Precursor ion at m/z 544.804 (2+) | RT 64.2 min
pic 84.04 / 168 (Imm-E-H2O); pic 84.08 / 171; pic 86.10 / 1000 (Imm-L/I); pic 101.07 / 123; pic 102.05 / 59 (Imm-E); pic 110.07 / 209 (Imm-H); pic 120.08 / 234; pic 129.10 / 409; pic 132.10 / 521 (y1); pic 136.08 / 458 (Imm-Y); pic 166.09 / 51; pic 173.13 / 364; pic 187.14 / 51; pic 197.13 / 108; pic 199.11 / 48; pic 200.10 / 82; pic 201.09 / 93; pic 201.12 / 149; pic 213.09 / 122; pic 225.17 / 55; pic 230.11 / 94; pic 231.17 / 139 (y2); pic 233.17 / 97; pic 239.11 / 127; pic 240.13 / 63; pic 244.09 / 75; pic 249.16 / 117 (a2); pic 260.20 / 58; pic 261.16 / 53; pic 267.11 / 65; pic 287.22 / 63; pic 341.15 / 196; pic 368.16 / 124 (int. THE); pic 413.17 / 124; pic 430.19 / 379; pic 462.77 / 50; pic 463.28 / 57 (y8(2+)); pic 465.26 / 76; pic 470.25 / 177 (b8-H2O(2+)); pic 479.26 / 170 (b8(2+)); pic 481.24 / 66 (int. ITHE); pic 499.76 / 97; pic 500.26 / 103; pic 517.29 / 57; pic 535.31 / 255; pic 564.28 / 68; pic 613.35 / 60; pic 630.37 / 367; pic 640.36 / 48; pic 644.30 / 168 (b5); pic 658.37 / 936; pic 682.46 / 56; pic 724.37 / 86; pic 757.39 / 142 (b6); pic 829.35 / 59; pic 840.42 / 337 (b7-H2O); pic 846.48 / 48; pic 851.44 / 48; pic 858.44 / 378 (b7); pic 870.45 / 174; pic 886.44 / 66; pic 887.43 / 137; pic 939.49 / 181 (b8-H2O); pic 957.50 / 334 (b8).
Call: YITHEITVL
Estimated confidence: almost certain
Alternative assignments: -
Theoretical neutral mass: 1087.5914 Da | Explained intensity: 43% | Cleavages seen: 5 of 8 | Neutral mass: 1087.593 Da | Order not shown by the fragments: I2-E5

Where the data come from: Source species: Homo sapiens. The sample: run type: fraction series; strain: SK-N-MC expressing HLA-A*02:01; material: cells; health: Ewing sarcoma; treatment: interferon gamma; dose: 100 IU/mL; time: 24 h; extract: HLA class I peptides (bb7.2 immunoprecipitation); fraction: 2. The experiment did not involve protease digestion of the sample. Run on Orbitrap Fusion, fragmented with HCD.